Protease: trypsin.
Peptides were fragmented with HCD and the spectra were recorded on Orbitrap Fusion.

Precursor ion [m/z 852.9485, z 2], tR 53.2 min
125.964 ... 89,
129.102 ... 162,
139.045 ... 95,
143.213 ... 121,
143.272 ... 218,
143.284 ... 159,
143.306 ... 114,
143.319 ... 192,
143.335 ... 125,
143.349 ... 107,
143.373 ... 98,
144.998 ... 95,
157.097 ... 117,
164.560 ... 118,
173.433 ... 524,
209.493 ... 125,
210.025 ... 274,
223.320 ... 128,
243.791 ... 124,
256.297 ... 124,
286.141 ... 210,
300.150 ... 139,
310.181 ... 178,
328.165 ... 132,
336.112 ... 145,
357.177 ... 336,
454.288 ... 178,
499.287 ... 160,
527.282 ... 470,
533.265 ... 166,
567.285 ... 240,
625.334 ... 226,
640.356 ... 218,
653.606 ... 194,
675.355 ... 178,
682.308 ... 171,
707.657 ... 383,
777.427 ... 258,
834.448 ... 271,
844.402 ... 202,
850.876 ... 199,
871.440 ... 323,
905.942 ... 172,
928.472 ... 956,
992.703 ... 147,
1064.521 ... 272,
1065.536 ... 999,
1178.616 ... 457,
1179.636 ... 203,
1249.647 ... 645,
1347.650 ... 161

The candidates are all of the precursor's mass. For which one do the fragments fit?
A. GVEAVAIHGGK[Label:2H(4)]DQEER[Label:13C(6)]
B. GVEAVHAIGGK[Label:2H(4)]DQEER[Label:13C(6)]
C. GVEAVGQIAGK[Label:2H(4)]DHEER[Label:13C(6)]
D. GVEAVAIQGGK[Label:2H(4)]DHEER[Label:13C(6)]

A, i.e. GVEAVAIHGGK[Label:2H(4)]DQEER[Label:13C(6)]. Counting the matched b and y ions gives 17 for A, 12 for B, 6 for C and 11 for D.

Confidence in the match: very strong
Assigned peaks: 1065.536 is y9 | 928.472 is y8 | 1249.647 is y11 | 527.282 is b6 | 1178.616 is y10 | 357.177 is b4 | 871.440 is y7 | 834.448 is b9 | 777.427 is b8 | 567.285 is y4 | 625.334 is y11++ | 640.356 is b7 | 286.141 is b3 | 310.181 is y2 | 682.308 is y5 | 533.265 is y9++ | 129.102 is a2 | 499.287 is a6 | 157.097 is b2